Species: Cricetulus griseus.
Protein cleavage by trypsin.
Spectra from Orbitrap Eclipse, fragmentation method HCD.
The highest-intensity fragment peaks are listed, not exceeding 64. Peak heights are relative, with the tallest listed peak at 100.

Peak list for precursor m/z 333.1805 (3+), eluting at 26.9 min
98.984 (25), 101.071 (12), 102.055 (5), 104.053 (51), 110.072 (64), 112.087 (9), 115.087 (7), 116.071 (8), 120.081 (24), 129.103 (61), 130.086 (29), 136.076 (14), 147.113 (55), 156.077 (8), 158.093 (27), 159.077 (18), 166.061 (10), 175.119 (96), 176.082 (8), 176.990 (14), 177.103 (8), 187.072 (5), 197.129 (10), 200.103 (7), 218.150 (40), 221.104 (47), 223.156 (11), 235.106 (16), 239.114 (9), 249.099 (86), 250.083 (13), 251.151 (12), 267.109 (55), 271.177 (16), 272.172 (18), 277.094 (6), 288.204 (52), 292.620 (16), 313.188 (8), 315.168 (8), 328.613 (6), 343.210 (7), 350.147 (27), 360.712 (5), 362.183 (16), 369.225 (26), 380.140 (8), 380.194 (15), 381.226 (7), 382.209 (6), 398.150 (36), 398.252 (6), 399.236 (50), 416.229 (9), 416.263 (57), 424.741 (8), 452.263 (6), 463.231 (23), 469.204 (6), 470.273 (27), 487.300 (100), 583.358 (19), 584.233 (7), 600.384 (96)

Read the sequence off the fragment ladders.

The neutral mass of the precursor (m/z 333.1805, 3+) is 996.520 Da.

Series: y; read from: C-terminus; start: water plus a proton (19.018):
y1 175.119: +156.101 = R
y2 288.204: +113.085 = L/I
y3 416.263: +128.059 = Q
y4 487.300: +71.037 = A
y5 600.384: +113.084 = L/I
Last y ion to whole peptide (MH+): 397.14 = an unassigned stretch

Combined: [gap 397.14]LAQLR. These steps give only the mass of each gap. L stands for leucine or isoleucine, which have the same mass.

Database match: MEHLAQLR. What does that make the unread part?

MEH weighs 397.142, for the gap of 397.14.
Its calculated mass is 996.517 Da, and the precursor gives 996.520.

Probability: 0.99
Peak annotations: 175.119 is y1 | 288.204 is y2 | 416.263 is y3 | 487.300 is y4 | 600.384 is y5 | 369.225 is y6²⁺ | 398.150 is b3 | 158.093 is y1-NH3 | 271.177 is y2-NH3 | 398.252 is y3-H2O | 399.236 is y3-NH3 | 470.273 is y4-NH3 | 583.358 is y5-NH3 | 360.712 is y6-NH3²⁺ | 424.741 is y7-H2O²⁺ | 380.140 is b3-H2O | 200.103 is internal AQ | 223.156 is internal HL-CO | 239.114 is internal EH-CO | 249.099 is internal EH-H2O | 251.151 is internal HL | 267.109 is internal EH | 313.188 is internal LAQ | 362.183 is internal EHL-H2O | 380.194 is internal EHL | 101.071 is immonium Q | 102.055 is immonium E | 104.053 is immonium M | 110.072 is immonium H | 112.087 is immonium R-NH3